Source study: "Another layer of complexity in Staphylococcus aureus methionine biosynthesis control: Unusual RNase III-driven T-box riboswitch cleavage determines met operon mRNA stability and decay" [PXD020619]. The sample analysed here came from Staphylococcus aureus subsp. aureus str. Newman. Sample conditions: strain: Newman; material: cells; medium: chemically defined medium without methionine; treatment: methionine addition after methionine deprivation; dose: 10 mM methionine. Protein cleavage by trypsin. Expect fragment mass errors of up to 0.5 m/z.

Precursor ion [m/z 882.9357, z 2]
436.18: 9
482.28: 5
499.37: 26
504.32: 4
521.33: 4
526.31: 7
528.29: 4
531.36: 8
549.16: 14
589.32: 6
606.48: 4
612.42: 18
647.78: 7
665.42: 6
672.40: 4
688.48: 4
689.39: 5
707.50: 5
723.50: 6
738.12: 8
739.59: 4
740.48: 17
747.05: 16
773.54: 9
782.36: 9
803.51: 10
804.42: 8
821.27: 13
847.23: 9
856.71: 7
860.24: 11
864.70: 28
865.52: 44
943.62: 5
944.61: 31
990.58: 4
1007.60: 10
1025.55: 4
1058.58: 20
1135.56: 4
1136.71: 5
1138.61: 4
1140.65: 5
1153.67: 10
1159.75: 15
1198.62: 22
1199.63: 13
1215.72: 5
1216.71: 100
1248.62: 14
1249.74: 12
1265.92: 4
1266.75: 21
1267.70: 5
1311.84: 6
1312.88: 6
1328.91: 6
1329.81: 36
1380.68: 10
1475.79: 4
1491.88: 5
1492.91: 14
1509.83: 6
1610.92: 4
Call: NSAYLGTNGFQINETK[Label:13C(6)15N(2)] (almost certain, 99%)
PTMs: a heavy SILAC label on K16
Molecular formula: C70[13C]6H117N19[15N]2O27
Intensity explained: 72%
Backbone bonds with an ion: 13 of 15
Taxon: Staphylococcus aureus
Fragment annotation:
436.18: 9 [b4]
482.28: 5 [y4-NH3]
499.37: 26 [y4]
504.32: 4 [?]
521.33: 4 [a5]
526.31: 7 [?]
528.29: 4 [?]
531.36: 8 [b5-H2O]
549.16: 14 [?]
589.32: 6 [b6-NH3]
606.48: 4 [b6]
612.42: 18 [y5]
647.78: 7 [?]
665.42: 6 [y12++]
672.40: 4 [?]
688.48: 4 [?]
689.39: 5 [b7-H2O]
707.50: 5 [b7]
723.50: 6 [y6-NH3]
738.12: 8 [y13-H2O++]
739.59: 4 [?]
740.48: 17 [y6]
747.05: 16 [y13++]
773.54: 9 [y14-H2O++]
782.36: 9 [y14++]
803.51: 10 [b8-H2O]
804.42: 8 [?]
821.27: 13 [?]
847.23: 9 [?]
856.71: 7 [?]
860.24: 11 [?]
864.70: 28 [?]
865.52: 44 [?]
943.62: 5 [?]
944.61: 31 [y8]
990.58: 4 [?]
1007.60: 10 [b10-H2O]
1025.55: 4 [b10]
1058.58: 20 [y9]
1135.56: 4 [b11-H2O]
1136.71: 5 [b11-NH3]
1138.61: 4 [?]
1140.65: 5 [?]
1153.67: 10 [b11]
1159.75: 15 [y10]
1198.62: 22 [y11-H2O]
1199.63: 13 [?]
1215.72: 5 [?]
1216.71: 100 [y11]
1248.62: 14 [b12-H2O]
1249.74: 12 [b12-H2O isotope]
1265.92: 4 [?]
1266.75: 21 [b12]
1267.70: 5 [b12 isotope]
1311.84: 6 [y12-H2O]
1312.88: 6 [y12-NH3]
1328.91: 6 [?]
1329.81: 36 [y12]
1380.68: 10 [b13]
1475.79: 4 [y13-NH3]
1491.88: 5 [b14-H2O]
1492.91: 14 [y13]
1509.83: 6 [b14]
1610.92: 4 [b15]